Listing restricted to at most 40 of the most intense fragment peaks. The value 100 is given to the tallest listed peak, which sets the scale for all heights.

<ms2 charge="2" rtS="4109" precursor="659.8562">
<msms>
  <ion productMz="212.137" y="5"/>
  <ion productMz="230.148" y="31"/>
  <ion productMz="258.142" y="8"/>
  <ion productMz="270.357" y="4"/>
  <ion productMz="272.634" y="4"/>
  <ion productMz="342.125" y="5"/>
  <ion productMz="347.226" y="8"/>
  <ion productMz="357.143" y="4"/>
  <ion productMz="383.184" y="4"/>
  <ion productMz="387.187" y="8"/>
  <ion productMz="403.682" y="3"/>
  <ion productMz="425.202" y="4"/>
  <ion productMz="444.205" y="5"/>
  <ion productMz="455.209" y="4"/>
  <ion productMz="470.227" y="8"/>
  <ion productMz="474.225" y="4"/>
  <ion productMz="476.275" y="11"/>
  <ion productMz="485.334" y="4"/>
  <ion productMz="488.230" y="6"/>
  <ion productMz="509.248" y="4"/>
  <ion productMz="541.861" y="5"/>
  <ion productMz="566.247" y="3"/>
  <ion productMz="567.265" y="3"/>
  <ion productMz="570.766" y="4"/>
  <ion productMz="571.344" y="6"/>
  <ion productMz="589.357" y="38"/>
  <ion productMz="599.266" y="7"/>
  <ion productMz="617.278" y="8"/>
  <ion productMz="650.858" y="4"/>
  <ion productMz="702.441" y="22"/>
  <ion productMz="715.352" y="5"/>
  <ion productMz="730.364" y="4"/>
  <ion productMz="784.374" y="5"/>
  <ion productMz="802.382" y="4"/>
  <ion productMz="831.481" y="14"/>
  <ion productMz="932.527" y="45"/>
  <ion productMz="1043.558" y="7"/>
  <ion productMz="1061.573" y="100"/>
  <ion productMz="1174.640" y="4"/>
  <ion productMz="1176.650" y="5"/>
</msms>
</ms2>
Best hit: [Carbamidomethyl]-SLETEILESLK [highly likely, 85%]
Modifications: carbamidomethylation on the N-terminus
Molecular formula: C57H99N13O22
Calculated mass: 1317.7028 Da
Protein: Nestin (NES, P48681)
Position in protein: 820-830
Species: Homo sapiens
Order not fixed by the main ion series: S9-K11
Annotation: a2+ (230.148) | b2+ (258.142) | y3+ (347.226) | b3+ (387.187) | b4-H2O+ (470.227) | y4+ (476.275) | b4+ (488.230) | y5-H2O+ (571.344) | y5+ (589.357) | b5-H2O+ (599.266) | b5+ (617.278) | p-H2O++ (650.858) | y6+ (702.441) | b6+ (730.364) | y7+ (831.481) | y8+ (932.527) | y9-H2O+ (1043.558) | y9+ (1061.573) | y10+ (1174.640)

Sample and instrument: Source organism: Homo sapiens. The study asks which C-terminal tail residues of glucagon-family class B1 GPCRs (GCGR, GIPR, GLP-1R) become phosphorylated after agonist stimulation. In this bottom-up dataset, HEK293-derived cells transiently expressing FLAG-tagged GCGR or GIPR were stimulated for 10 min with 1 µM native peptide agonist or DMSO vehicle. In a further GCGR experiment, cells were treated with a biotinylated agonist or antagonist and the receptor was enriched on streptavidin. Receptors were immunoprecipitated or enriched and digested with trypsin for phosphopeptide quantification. Sample conditions: strain: FreeStyle 293-F; material: cells; treatment: biotinylated GCGR agonist; dose: 1 µM; time: 10 min. Digested with trypsin.